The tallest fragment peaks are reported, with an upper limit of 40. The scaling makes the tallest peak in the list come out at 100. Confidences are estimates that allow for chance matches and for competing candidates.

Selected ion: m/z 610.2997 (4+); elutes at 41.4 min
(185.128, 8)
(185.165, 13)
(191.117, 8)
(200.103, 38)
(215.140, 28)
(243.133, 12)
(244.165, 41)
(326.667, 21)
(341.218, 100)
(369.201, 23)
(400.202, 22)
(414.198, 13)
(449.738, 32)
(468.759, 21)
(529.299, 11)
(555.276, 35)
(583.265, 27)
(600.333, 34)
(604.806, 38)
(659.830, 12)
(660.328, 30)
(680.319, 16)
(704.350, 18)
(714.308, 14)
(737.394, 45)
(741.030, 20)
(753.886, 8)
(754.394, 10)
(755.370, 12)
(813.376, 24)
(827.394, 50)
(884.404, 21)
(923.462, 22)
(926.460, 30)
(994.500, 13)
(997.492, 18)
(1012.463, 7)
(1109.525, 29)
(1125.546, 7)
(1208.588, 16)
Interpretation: IED(+57.02)AMAPFVAQVDAWHASTPPK
Assignment confidence: 45%
Runners-up: IEDAM(+57.02)APFVAQVDAWHASTPPK (15%); other (40%)
Too few site-determining ions to place the modification firmly.
Fragment ions (top candidate): y3+ = 341.218; y7+ = 737.394; y2+ = 244.165; y11++ = 604.806; int AQ = 200.103; y10++ = 555.276; y6+ = 600.333; y12-NH3++ = 660.328; y10+ = 1109.525; a2+ = 215.140; y7++ = 369.201; y8+ = 923.462; y13++ = 704.350; y11+ = 1208.588; int AQVD = 414.198; y9+ = 994.500; b2+ = 243.133; y12-H2O++ = 659.830; y5+ = 529.299; y14++ 13C = 754.394; y14++ = 753.886

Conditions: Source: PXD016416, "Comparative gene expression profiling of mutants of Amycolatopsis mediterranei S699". The sample analysed here came from Amycolatopsis mediterranei S699. Sample conditions: material: cells. Proteins were proteolysed with trypsin. The mass spectrometer used for acquisition was Q Exactive.